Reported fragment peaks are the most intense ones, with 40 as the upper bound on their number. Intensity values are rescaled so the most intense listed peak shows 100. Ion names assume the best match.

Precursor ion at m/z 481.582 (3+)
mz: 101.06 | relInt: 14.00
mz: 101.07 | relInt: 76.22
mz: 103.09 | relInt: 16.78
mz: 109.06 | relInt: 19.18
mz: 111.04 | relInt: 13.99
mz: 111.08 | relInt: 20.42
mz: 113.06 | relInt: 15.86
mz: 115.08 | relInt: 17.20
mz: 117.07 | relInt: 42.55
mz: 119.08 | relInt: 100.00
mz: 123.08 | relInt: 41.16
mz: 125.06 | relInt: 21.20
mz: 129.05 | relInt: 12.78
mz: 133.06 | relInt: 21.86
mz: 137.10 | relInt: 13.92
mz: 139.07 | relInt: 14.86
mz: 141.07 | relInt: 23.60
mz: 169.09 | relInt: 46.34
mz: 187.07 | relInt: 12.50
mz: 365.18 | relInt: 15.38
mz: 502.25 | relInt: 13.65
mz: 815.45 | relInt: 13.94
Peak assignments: 365.18 is y3 | 502.25 is y4 | 815.45 is y7 | 187.07 is b2 | 101.07 is imm. Q
Possible identities:
1. ADQALESLIHAM[+15.9949]K: 90%
Matched intensity: 22%; Backbone bonds with an ion: 4 of 12; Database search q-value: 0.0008

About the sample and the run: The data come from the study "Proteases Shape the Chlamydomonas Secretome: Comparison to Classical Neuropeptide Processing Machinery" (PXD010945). Material from Chlamydomonas reinhardtii was analysed. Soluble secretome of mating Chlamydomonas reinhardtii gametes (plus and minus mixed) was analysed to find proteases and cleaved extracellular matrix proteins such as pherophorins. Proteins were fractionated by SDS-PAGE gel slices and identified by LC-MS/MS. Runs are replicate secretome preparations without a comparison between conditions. Experimental condition: material: soluble secretome of mating gametes; extract: SDS-PAGE gel slice, tryptic digest. Proteolytic enzyme: trypsin. Acquisition instrument: Orbitrap Fusion.